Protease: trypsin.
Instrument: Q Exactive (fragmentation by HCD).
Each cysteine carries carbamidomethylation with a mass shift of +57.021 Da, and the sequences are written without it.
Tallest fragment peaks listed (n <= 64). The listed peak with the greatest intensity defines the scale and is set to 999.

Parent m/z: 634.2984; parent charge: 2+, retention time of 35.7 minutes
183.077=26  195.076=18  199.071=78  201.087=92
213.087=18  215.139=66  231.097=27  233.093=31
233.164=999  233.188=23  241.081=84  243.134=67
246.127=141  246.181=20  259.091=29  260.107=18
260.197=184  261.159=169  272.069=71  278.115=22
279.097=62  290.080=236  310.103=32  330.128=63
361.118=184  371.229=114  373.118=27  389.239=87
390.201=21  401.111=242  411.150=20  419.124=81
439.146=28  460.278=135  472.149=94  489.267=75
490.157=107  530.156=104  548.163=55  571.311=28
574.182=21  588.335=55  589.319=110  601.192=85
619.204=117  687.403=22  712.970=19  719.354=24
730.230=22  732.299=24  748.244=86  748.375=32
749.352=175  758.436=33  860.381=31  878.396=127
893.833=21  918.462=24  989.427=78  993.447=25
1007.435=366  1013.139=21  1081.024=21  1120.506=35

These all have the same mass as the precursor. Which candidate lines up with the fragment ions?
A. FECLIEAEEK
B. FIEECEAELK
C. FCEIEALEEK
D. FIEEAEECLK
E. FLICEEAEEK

B fits best. b and y ions matched in the spectrum: 1 for A, 10 for B, 2 for C, 7 for D and 3 for E.

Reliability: secure
Annotation:
a2: 233.164
y8: 1007.435
internal-EEC-H2O: 401.111
internal-EC: 290.080
internal-CEA: 361.118
y2: 260.197
y6: 749.352
b2: 261.159
y4: 460.278
y7: 878.396
y3-H2O: 371.229
y5: 589.319
internal-ECEA: 490.157
internal-EA: 201.087
y3: 389.239
internal-EE-H2O: 241.081
internal-EEC: 419.124
y8-H2O: 989.427
internal-EC-H2O: 272.069
internal-IE: 243.134
internal-IE-CO: 215.139
internal-EAE: 330.128
internal-EECE: 548.163
y9: 1120.506
y7-H2O: 860.381
internal-EE: 259.091
y5-H2O: 571.311
internal-EE-CO: 231.097
internal-EA-H2O: 183.077
b3: 390.201